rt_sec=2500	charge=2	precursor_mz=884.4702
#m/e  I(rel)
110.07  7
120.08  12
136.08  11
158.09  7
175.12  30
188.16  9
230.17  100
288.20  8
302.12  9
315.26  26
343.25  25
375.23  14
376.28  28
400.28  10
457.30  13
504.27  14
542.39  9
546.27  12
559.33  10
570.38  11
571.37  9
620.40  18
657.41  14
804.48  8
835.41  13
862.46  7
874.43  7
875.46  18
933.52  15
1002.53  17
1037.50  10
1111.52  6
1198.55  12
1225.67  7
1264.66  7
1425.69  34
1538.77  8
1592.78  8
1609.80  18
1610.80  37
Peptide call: [TMT6plex]-IGGLSFETTEESLR
How sure: 0.99
PTMs: a TMT 6/10/11-plex tag on the N-terminus | Monoisotopic mass: 1766.9253 Da | Bonds covered: 11 of 13 | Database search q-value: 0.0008 | From protein: Heterogeneous nuclear ribonucleoproteins A2/B1 (HNRNPA2B1, P22626) | Protein positions: 25-38 | Protein's organism: Homo sapiens | Precursor neutral mass: 1766.926 Da | Termini: one end was not made by the enzyme | Residues the ladder does not order: T8-E10
Annotated peaks: 175.12 y1, 288.20 y2, 375.23 y3, 504.27 y4, 835.41 y7, 1111.52 y9, 1198.55 y10, 1425.69 y13, 343.25 b1, 400.28 b2, 457.30 b3, 570.38 b4, 657.41 b5, 804.48 b6, 933.52 b7, 1264.66 b10, 158.09 y1-NH3, 315.26 a1, 542.39 a4, 875.46 parent-H2O^2, 120.08 F immonium, 230.17 whole tag

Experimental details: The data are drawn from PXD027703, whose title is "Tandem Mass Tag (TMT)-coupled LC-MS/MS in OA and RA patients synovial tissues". Material from Homo sapiens was analysed. Sample details: run type: fraction series; material: synovial tissue; mixed groups: rheumatoid arthritis pools and osteoarthritis pools; extract: high pH reversed-phase peptide fraction. The peptides come from proteins digested with trypsin. Recorded with HCD fragmentation (instrument: Q Exactive).